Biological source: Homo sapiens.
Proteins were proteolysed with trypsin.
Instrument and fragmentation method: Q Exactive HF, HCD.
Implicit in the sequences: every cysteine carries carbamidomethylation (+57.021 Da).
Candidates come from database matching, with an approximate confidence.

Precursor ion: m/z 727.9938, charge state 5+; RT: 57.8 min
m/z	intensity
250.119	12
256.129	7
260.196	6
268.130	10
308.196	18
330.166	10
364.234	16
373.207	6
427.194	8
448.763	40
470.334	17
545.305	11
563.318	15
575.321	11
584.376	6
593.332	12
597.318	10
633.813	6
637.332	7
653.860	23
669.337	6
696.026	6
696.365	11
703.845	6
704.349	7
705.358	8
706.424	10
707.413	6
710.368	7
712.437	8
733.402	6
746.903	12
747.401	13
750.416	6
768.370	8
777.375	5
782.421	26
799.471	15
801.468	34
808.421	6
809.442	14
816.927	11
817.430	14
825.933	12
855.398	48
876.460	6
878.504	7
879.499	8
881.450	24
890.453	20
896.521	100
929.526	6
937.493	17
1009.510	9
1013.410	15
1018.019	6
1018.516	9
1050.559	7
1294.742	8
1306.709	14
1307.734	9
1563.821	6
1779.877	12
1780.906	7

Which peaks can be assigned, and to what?
260.196 → y2
470.334 → y4
584.376 → y5
712.437 → y6
799.471 → y7
896.521 → y8
448.763 → y8(2+)
1294.742 → y12
801.468 → y15(2+)
364.234 → b3
808.421 → b7
597.318 → b10(2+)
1306.709 → b11
653.860 → b11(2+)
746.903 → b12(2+)
1563.821 → b13
782.421 → b13(2+)
825.933 → b14(2+)
890.453 → b15(2+)
1018.019 → b18(2+)
876.460 → b24(3+)
878.504 → y8-H2O
879.499 → y8-NH3
816.927 → b14-H2O(2+)
817.430 → b14-NH3(2+)
881.450 → b15-H2O(2+)
1009.510 → b18-NH3(2+)
256.129 → PGT internal
308.196 → PPL internal
330.166 → TLD internal
427.194 → PSQN internal
563.318 → PGTPPL internal
593.332 → PPLPTS internal
637.332 → PSQNPI internal
747.401 → b12(2+) isotope
1018.516 → b18(2+) isotope

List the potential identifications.
LIHTLDDRTQLWASEPGTPPLPTSLPSQNPILK
Assignment confidence: firm

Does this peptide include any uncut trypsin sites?
1, on the C-terminal side of R8.

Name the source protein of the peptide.
Serrate RNA effector molecule homolog (SRRT, Q9BXP5), residues 527 to 559.

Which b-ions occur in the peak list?
b3, b7, b10, b11, b12, b13, b14, b15, b18 and b24.